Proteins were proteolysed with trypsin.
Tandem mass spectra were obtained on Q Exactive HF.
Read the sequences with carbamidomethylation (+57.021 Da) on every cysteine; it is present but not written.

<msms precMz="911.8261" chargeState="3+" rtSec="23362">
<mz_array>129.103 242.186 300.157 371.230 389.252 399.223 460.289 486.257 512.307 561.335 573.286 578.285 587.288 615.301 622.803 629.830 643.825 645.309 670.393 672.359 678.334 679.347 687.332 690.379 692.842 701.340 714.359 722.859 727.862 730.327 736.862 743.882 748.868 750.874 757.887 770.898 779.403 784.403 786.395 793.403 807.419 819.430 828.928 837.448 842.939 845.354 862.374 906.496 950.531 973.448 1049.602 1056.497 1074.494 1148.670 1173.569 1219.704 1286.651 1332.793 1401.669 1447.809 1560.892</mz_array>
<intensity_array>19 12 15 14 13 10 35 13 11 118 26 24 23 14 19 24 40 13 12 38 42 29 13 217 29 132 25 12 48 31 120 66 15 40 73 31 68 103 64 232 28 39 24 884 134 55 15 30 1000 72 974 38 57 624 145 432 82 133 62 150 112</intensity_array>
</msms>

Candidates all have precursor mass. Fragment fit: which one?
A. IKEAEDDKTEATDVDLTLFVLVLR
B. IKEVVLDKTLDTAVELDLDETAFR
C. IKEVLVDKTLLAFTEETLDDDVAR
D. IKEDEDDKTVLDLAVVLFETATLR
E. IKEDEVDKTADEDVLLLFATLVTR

Answer: D (IKEDEDDKTVLDLAVVLFETATLR). b and y ions matched: 2 for A, 2 for B, 2 for C, 29 for D and 7 for E.

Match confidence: 99%
Identified fragments: y3 389.25, y4 460.29, y5 561.34, y6 690.38, y7 837.45, y8 950.53, y9 1049.60, y10 1148.67, y11 1219.70, y12 1332.79, y13 1447.81, y14 1560.89, b2 242.19, b3 371.23, b4 486.26, b5 615.30, b6 730.33, b7 845.35, b8 973.45, b9 1074.49, b10 1173.57, b10^2 587.29, b11 1286.65, b11^2 643.83, b12 1401.67, b12^2 701.34, b13^2 757.89, b14^2 793.40, b15^2 842.94, y7-H2O 819.43, b10-H2O^2 578.29, b14-H2O^2 784.40, int(DLA) 300.16, int(DLAV) 399.22